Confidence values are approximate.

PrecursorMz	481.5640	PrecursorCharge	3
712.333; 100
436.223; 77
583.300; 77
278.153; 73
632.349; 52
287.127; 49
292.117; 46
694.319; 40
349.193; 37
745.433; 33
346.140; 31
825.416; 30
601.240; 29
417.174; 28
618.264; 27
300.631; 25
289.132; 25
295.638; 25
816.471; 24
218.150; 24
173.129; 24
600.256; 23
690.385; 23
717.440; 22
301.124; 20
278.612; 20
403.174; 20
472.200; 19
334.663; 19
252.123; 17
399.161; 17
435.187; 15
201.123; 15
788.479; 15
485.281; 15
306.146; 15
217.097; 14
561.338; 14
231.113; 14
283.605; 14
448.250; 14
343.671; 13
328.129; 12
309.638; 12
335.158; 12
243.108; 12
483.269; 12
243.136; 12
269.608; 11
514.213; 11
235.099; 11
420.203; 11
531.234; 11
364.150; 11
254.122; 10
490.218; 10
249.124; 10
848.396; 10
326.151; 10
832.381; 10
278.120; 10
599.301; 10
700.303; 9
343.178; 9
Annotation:
278.153,y2
349.193,y3
436.223,y4
712.333,y6
825.416,y7
289.132,b2
403.174,b3
531.234,b4
618.264,b5
309.638,b5^2+
694.319,y6-H2O
514.213,b4-NH3
600.256,b5-H2O
601.240,b5-NH3
300.631,b5-H2O^2+
301.124,b5-NH3^2+
173.129,internal SL-CO
201.123,internal SL
243.108,internal NQ
243.136,internal LE
306.146,internal FSA
346.140,internal EFS-H2O
364.150,internal EFS
435.187,internal EFSA
Plausible peptides: {"C[Carbamidomethyl]KNQSLEFSAMK": "99%"}
PTMs: carbamidomethylation on C1; Molecular formula: C60H99N17O20S2; Monoisotopic mass: 1441.6694 Da; Bonds covered: 8 of 11; Order not fixed by the main ion series: C1-K2, E7-F8, M11-K12

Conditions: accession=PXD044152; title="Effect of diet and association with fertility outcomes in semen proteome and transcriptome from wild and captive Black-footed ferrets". The sample analysed here came from Mustela nigripes. Sample conditions: material: semen (pooled by diet group); method: C18 nanoLC 60 min, Orbitrap Exploris 480, data-dependent acquisition. The digestion used trypsin.